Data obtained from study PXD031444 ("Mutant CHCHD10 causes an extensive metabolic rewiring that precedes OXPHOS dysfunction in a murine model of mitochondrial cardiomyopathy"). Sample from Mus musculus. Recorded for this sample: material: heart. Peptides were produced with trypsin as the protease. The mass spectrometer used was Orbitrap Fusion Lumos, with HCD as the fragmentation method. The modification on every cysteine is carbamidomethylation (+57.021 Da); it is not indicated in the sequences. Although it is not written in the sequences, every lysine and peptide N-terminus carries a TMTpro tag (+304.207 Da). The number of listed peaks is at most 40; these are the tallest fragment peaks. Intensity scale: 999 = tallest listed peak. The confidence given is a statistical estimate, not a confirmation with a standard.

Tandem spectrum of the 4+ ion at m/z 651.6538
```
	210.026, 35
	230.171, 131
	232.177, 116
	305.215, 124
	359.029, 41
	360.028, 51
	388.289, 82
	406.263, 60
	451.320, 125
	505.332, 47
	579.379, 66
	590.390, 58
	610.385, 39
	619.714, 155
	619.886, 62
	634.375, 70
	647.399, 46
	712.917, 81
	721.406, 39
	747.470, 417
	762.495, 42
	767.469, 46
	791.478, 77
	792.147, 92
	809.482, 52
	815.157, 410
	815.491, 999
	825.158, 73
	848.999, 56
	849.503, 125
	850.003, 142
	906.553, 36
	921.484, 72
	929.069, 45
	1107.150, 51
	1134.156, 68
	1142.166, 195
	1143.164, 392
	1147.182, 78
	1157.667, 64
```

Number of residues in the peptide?
Length: 13 residues.

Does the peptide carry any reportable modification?
No, nothing to report.

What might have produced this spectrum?
TVESAEAKKPAQK (99%)

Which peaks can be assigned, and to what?
305.215 -> intact tag; 406.263 -> b1; 451.320 -> y1; 505.332 -> b2; 579.379 -> y2; 590.390 -> y5^2; 619.714 -> b9^3; 634.375 -> b3; 647.399 -> precursor-NH3^4; 712.917 -> b8^2; 721.406 -> b4; 747.470 -> y4; 921.484 -> b6; 929.069 -> b9^2

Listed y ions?
y1, y2, y4 and y5.